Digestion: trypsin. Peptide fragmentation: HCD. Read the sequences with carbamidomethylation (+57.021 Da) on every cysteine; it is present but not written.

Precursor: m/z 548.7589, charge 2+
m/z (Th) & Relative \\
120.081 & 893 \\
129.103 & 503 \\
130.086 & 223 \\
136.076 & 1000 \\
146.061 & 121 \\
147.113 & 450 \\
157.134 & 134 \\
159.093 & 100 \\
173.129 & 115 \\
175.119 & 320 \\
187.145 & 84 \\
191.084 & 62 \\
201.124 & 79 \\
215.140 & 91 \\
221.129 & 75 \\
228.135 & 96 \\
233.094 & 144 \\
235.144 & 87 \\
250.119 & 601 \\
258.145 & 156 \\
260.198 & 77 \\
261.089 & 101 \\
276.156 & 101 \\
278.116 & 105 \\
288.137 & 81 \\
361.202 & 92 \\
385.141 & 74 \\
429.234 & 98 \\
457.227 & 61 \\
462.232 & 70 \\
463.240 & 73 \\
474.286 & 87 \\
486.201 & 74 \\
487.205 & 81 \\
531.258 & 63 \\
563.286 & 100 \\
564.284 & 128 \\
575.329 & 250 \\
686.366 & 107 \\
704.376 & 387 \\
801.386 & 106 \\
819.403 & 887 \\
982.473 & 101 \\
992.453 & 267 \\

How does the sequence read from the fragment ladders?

Precursor (2+) at m/z 548.7589: neutral mass 1095.503 Da.

y ions, from the C-terminus, starting at water plus a proton (19.018):
y1 175.119: +156.101 = R
y2 361.202: +186.083 = W
y3 474.286: +113.084 = L/I
y4 575.329: +101.043 = T
y5 704.376: +129.047 = E
y6 819.403: +115.027 = D
y7 982.473: +163.070 = Y
Step from the last y ion to MH+: 114.04 = N

The peptide that matches is NYDETIWR, with a calculated mass of 1095.499 Da. Caveat: nothing in these steps tells L from I.

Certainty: 0.99
Ions assigned: 136.076 [imm. Y], 819.403 [y6], 250.119 [a2], 704.376 [y5], 175.119 [y1], 575.329 [y4], 686.366 [y5-H2O], 801.386 [y6-H2O], 278.116 [b2], 261.089 [b2-NH3], 982.473 [y7], 159.093 [imm. W], 361.202 [y2], 215.140 [internal TI], 474.286 [y3], 187.145 [internal TI-CO]